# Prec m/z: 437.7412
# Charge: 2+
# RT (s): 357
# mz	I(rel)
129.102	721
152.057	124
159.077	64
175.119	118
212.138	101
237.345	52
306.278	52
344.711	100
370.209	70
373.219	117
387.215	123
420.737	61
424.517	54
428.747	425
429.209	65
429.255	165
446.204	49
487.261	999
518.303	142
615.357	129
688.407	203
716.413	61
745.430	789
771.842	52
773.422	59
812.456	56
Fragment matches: b2 at 159.077 | y1 at 175.119 | b4-H2O at 370.209 | y7++ at 387.215 | y4 at 487.261 | y5 at 615.357 | y6 at 716.413 | y7 at 773.422
Rank 1: TGTKPQSR, 99%
Mods: none
Calculated mass: 873.4668 Da
Share of listed intensity explained: 33%
Taxon: Akkermansia muciniphila
Neutral mass: 873.468 Da

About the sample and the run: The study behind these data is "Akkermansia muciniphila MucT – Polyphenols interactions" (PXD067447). Species of origin: Akkermansia muciniphila ATCC BAA-835. Protein digestion was performed with trypsin. Recorded with HCD fragmentation (instrument: Orbitrap Exploris 480).